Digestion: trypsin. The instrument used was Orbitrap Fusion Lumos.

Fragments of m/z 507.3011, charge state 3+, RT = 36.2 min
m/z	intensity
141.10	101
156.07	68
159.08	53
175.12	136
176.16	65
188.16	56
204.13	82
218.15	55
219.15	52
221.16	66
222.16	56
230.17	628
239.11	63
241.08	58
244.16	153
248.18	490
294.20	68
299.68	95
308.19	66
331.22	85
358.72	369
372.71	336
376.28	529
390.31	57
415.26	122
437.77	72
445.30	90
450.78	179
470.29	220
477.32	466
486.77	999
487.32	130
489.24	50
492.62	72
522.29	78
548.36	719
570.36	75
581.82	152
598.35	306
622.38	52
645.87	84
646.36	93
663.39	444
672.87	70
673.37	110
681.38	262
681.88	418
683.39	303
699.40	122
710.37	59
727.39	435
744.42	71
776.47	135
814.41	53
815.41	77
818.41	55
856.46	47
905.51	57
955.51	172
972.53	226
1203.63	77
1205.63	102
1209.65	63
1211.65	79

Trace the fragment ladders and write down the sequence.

The precursor at m/z 507.3011, charge 3+, has a neutral mass of 1518.881 Da.

y ladder, read from the C-terminal end, beginning with water plus a proton (19.018):
y1 376.28: +357.26 = K(+229.16)
y2 477.32: +101.04 = T
y3 548.36: +71.04 = A
y4 663.39: +115.03 = D
y5 776.47: +113.08 = L/I
y6 905.51: +129.04 = E
Interval from the last y ion to the full peptide (MH+): 614.38 = an unread stretch

The b ladder begins at 1.007 (a proton) and is read from the N-terminus:
b1 331.22: +330.21 = T with the terminal +229.16
b2 487.32: +156.10 = R
b4 744.42: +257.10 = a gap, perhaps A + W, or C(+57.02) + P, or E + Q
b6 972.53: +228.11 = a gap, perhaps D + L/I, or E + V, or M + P
Spacing between the final b ion and MH+ minus water: 529.35 = an unread stretch

From b 487.32, y 905.51 and the neutral mass: 128.07 = Q

The peptide (tmt)-TRQELDATK(tmt) is the match, with a theoretical mass of 1518.877 Da. The mass differences alone cannot distinguish L from I.

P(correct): 99%
Annotated peaks: tag ion 230.17, b2++ 244.16, b3-NH3++ 299.68, b3++ 308.19, b1 331.22, b4++ 372.71, y1 376.28, b2-NH3 470.29, y2 477.32, b6++ 486.77, b2 487.32, b7++ 522.29, y3 548.36, b3-NH3 598.35, y4-NH3 646.36, y4 663.39, b4-NH3 727.39, b4 744.42, y5 776.47, y6 905.51, b6-NH3 955.51, b6 972.53